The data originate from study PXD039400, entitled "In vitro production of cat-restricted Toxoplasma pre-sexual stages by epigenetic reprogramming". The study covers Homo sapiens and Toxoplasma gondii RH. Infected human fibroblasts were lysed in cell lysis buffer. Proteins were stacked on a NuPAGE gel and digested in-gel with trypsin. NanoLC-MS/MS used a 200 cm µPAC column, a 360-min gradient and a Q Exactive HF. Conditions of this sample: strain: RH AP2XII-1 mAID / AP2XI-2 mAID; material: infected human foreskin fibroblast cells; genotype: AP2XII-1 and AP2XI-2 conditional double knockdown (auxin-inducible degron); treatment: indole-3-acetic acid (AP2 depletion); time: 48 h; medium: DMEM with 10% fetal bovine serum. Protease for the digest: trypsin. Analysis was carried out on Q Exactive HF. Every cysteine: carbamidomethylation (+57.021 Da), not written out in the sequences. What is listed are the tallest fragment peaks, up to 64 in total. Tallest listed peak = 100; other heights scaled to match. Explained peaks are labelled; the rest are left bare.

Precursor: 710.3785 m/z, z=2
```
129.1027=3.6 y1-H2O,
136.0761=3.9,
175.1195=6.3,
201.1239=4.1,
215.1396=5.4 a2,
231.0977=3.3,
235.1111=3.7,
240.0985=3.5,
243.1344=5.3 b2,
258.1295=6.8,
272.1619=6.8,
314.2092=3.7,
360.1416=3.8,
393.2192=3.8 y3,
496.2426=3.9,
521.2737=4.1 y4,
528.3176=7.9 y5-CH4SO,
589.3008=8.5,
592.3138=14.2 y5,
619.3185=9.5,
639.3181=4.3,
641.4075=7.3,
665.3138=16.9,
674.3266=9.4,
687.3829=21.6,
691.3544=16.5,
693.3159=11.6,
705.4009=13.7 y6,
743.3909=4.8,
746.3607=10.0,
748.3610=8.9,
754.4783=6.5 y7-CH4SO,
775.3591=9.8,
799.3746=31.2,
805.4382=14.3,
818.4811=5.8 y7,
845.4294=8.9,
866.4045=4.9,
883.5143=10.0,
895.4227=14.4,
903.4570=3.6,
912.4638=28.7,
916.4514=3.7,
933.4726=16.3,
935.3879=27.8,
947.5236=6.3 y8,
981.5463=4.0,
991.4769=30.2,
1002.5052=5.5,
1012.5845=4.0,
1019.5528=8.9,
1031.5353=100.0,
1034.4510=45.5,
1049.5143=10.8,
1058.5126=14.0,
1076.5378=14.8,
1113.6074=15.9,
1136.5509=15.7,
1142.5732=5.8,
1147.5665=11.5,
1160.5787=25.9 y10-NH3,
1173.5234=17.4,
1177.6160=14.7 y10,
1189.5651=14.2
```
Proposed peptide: LETEELLAQM[Oxidation]VK
Certainty: very likely, 90%
Mods: oxidation on M10
Monoisotopic mass: 1418.7327 Da
Precursor mass error: +6.9 ppm
Matched intensity: 15%
Bonds covered: 7 of 11
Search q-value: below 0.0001
From protein: Probable ATP-dependent 6-phosphofructokinase (BN1205_090400, B6KFH7)
Position in protein: 1112-1123
Protein's organism: Toxoplasma gondii
Precursor neutral mass: 1418.742 Da
Order taken from the database: L1-E2, T3-E4, M10-K12